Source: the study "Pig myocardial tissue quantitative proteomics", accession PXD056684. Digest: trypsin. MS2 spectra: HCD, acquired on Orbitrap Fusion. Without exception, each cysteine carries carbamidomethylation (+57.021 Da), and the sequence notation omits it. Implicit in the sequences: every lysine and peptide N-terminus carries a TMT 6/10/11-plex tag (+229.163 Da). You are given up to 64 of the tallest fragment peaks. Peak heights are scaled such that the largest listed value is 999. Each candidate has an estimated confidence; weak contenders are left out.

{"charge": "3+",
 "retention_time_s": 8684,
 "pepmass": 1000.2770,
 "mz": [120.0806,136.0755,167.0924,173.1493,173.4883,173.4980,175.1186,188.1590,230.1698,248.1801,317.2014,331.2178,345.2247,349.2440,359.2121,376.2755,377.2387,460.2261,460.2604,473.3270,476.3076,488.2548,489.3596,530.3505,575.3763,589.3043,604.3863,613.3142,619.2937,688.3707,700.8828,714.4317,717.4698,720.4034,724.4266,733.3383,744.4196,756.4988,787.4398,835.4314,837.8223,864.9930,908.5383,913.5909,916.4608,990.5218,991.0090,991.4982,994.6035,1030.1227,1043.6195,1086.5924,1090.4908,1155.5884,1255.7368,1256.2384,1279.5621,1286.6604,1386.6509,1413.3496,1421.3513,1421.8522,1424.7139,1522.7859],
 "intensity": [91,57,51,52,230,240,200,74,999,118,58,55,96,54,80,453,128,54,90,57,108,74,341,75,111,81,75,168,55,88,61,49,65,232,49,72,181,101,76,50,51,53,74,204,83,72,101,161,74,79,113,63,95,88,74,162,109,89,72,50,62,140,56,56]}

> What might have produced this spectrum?
- TEEVVVKEDLQKPVLDLK: confident

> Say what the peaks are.
230.1698 -> cleaved tag; 331.2178 -> b1; 376.2755 -> y1; 460.2604 -> b2; 489.3596 -> y2; 589.3043 -> b3; 604.3863 -> y3; 688.3707 -> b4; 714.4317 -> int(DLQK); 717.4698 -> y4; 744.4196 -> b9++; 756.4988 -> y9++; 787.4398 -> b5; 864.9930 -> b11++; 913.5909 -> y6; 994.6035 -> parent-NH3+++; 1043.6195 -> b12++; 1255.7368 -> b16++; 1256.2384 -> b16++ isotope

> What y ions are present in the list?
y1, y2, y3, y4, y6 and y9.

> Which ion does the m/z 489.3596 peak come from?
m/z 489.3596 is assigned as y2, that is, the last 2 residues (LK), charge 1+.